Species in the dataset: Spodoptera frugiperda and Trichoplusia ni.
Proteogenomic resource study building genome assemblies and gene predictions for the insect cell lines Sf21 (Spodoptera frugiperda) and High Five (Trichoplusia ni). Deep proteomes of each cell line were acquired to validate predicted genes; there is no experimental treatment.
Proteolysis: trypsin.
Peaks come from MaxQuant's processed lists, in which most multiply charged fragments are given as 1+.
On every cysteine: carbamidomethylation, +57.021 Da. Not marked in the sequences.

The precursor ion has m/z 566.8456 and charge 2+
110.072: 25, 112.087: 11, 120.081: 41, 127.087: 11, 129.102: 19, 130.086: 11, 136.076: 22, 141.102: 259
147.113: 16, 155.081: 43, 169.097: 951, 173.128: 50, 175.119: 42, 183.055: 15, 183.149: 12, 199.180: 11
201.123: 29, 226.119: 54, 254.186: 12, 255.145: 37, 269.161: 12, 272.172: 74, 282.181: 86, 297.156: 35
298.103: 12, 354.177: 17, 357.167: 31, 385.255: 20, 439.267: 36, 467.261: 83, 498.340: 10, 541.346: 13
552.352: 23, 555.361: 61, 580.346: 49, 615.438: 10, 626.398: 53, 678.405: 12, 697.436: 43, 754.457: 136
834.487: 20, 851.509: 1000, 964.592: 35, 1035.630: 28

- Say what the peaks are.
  {"175.119": "y(1) +R", "272.172": "y(2) +P", "385.255": "y(3) +I", "498.340": "y(4) +L", "555.361": "y(5) +G", "626.398": "y(6) +A", "697.436": "y(7) +A", "754.457": "y(8) +G", "851.509": "y(9) +P", "964.592": "y(10) +I", "1035.630": "y(11) +A", "169.097": "b(2) +PA", "282.181": "b(3) +I", "255.145": "y(2)-NH3", "834.487": "y(9)-NH3", "141.102": "a(2)", "254.186": "a(3)", "127.087": "internal PG-CO", "155.081": "internal PG", "226.119": "internal PGA", "297.156": "internal PGAA", "354.177": "internal PGAAG", "467.261": "internal PGAAGL", "112.087": "Imm-R-NH3"}

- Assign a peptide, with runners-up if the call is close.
  PAIPGAAGLIPR
Conf.: 0.99

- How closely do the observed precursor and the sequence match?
  With a calculated m/z of 566.8455, the error comes to +0.2 ppm.